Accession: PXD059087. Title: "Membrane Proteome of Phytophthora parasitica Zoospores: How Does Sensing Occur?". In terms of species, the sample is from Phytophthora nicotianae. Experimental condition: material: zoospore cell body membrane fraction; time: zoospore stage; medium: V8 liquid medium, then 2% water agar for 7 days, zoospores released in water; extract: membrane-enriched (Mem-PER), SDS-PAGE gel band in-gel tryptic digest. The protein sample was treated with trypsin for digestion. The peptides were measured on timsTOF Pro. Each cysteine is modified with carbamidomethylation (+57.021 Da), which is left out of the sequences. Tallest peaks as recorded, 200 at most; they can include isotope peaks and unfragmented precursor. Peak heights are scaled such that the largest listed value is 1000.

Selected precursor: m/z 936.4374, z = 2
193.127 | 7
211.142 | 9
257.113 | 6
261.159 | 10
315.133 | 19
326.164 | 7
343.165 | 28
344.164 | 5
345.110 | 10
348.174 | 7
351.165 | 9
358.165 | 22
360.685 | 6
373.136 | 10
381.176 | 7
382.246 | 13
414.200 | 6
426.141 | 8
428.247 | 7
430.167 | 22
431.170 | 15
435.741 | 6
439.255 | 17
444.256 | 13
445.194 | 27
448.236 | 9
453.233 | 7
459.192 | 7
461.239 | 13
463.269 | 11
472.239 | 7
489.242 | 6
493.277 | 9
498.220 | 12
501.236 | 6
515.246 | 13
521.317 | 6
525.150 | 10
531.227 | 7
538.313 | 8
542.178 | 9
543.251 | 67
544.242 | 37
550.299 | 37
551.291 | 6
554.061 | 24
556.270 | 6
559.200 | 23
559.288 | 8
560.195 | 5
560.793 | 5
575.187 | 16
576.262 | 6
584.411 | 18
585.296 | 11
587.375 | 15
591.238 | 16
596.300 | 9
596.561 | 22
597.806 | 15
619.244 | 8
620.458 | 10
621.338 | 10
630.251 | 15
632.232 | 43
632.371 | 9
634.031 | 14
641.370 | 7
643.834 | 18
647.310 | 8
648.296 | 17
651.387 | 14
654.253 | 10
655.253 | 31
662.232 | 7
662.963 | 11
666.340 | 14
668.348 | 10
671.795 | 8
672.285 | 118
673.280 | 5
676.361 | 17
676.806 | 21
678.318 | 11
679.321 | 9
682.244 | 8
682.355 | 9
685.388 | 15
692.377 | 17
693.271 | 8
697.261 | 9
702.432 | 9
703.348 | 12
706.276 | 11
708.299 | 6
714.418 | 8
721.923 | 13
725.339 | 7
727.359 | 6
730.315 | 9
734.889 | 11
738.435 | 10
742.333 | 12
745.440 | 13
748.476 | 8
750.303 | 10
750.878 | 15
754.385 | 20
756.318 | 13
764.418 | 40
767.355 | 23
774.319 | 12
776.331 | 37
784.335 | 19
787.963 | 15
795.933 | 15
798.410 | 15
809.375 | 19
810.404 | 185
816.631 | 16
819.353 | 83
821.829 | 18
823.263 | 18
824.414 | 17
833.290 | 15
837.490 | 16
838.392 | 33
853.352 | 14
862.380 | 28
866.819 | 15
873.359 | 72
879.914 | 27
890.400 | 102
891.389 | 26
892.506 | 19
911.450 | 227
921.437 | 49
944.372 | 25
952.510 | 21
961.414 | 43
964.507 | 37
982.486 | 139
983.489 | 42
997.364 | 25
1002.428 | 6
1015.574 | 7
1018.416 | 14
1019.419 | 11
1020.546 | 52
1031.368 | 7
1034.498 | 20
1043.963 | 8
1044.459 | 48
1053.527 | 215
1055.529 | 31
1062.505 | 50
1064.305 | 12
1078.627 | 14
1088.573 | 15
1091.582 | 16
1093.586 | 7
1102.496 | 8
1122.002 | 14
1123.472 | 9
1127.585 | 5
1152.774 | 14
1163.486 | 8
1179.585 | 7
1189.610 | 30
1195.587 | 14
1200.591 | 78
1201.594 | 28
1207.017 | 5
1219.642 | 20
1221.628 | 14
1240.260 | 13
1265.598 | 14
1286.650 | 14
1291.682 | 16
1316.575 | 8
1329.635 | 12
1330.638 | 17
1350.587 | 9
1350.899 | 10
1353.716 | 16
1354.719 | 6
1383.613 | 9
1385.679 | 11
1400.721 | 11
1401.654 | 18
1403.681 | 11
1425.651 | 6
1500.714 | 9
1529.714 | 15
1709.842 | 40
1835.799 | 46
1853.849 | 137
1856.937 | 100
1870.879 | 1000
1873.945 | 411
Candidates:
#1 LDNEAEFAATGSADFSVK (90%)
Elemental formula: C81H122N20O31
Explained intensity: 28%
Cleavages seen: 8 of 17
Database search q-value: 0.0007
Measured neutral mass: 1870.860 Da
Residues whose order the peaks leave open: L1-N3, E4-A5, G11-S12, A13-K18
Annotated peaks:
  666.340 y6+
  810.404 y8+
  911.450 y9+
  982.486 y10+
  1053.527 y11+
  1200.591 y12+
  1329.635 y13+
  1529.714 y15+
  343.165 b3+
  543.251 b5+
  672.285 b6+
  819.353 b7+
  890.400 b8+
  961.414 b9+
  655.253 b6-NH3+
  873.359 b8-NH3+
  1044.459 b10-H2O+
  515.246 a5+
  315.133 int NEA
  983.489 y10+ iso1
  1201.594 y12+ iso1
  1330.638 y13+ iso1